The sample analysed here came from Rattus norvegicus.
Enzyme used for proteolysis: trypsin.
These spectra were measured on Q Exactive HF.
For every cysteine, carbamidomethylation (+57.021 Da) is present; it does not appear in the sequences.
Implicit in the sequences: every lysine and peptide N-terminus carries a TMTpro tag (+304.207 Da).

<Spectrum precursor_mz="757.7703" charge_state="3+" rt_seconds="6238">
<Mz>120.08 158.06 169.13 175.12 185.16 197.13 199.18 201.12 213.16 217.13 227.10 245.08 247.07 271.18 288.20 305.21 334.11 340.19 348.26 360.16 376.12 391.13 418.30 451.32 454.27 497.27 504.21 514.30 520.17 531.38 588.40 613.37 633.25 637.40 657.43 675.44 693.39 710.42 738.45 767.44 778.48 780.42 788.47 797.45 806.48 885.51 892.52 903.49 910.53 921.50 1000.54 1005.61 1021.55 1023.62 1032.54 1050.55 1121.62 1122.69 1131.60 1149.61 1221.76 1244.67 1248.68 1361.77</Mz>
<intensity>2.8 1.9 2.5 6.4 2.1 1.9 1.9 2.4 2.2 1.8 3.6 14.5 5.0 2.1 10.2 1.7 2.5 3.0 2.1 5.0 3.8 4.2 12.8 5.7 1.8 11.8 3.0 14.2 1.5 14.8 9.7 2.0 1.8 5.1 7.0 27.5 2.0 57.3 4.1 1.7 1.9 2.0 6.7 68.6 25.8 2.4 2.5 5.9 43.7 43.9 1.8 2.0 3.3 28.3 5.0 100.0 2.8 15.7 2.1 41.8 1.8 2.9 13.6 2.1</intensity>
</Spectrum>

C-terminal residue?
That is arginine (R).

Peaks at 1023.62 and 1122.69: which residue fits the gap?
The spacing of 99.07 matches valine (V), whose residue mass is 99.07.

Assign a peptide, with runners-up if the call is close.
LLGSMDEVVLLSPVPELR (confident)

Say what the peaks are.
175.12 = y1, 288.20 = y2, 514.30 = y4, 613.37 = y5, 710.42 = y6, 797.45 = y7, 910.53 = y8, 1023.62 = y9, 1122.69 = y10, 1221.76 = y11, 418.30 = b1, 531.38 = b2, 588.40 = b3, 675.44 = b4, 806.48 = b5, 921.50 = b6, 1050.55 = b7, 1149.61 = b8, 1248.68 = b9, 1361.77 = b10, 271.18 = y2-17, 497.27 = y4-17, 693.39 = y6-17, 780.42 = y7-17, 892.52 = y8-18, 1005.61 = y9-18, 657.43 = b4-18, 788.47 = b5-18, 903.49 = b6-18, 1032.54 = b7-18, 1131.60 = b8-18, 778.48 = a5, 1121.62 = a8, 169.13 = int(PV-28), 185.16 = int(VL-28), 197.13 = int(PV), 201.12 = int(LS), 213.16 = int(VL), 227.10 = int(PE), 245.08 = int(DE), 247.07 = int(MD), 334.11 = int(SMD), 340.19 = int(PEL), 376.12 = int(MDE), 391.13 = int(GSMD), 305.21 = whole tag

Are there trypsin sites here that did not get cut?
None present.